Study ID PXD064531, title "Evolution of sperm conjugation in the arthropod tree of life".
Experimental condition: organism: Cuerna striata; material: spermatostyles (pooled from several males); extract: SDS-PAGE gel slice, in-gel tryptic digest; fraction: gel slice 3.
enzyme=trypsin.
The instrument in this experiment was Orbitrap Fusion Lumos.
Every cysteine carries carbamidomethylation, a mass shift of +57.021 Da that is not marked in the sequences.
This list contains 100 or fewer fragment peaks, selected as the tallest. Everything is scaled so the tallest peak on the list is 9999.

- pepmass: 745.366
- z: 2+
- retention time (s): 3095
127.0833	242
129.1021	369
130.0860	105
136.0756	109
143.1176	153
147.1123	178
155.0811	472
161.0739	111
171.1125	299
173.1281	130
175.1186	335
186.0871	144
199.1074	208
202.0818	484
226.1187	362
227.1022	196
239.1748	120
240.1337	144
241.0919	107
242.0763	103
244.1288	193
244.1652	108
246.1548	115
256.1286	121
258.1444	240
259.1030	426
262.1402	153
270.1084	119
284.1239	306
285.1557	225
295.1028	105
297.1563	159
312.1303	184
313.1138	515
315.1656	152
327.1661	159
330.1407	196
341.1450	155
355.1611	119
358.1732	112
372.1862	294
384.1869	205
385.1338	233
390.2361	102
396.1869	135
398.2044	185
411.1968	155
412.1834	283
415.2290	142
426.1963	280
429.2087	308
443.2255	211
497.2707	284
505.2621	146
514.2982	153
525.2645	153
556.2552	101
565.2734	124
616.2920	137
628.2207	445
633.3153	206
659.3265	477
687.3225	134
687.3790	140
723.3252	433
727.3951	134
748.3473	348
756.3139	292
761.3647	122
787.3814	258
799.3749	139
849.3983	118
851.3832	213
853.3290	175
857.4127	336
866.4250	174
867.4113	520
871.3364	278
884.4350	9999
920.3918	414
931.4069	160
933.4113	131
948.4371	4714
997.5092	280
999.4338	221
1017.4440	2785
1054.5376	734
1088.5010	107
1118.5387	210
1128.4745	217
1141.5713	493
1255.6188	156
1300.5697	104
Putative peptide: VANSGIPQGCLM(ox)AR
Reliability: confident, 99%
Modified residues: oxidation on M12; Monoisotopic mass: 1488.7177 Da; Matched intensity: 58%; Backbone bonds with an ion: 9 of 13; Order not shown by the fragments: V1-A2, G9-M12
Fragment assignments:
a2 143.12
b2 171.11
y1 175.12
internal-SGI-H2O 240.13
internal-NSG-H2O 241.09
y2 246.15
internal-SGI 258.14
internal-NSG 259.10
b3 285.16
internal-ANSG 330.14
b4-NH3 355.16
b4 372.19
b5-H2O 411.20
b5-NH3 412.18
y7 2+ 426.20
b5 429.21
b6-NH3 525.26
internal-PQGCL 556.26
y6-CH4SO 659.33
y13-NH3 2+ 687.32
y6 723.33
y7-CH4SO 787.38
y7 851.38
y8-CH4SO 884.44
y8-NH3 931.41
y8 948.44
y10-CH4SO 1054.54
y10 1118.54
y11-CH4SO 1141.57
y12-CH4SO 1255.62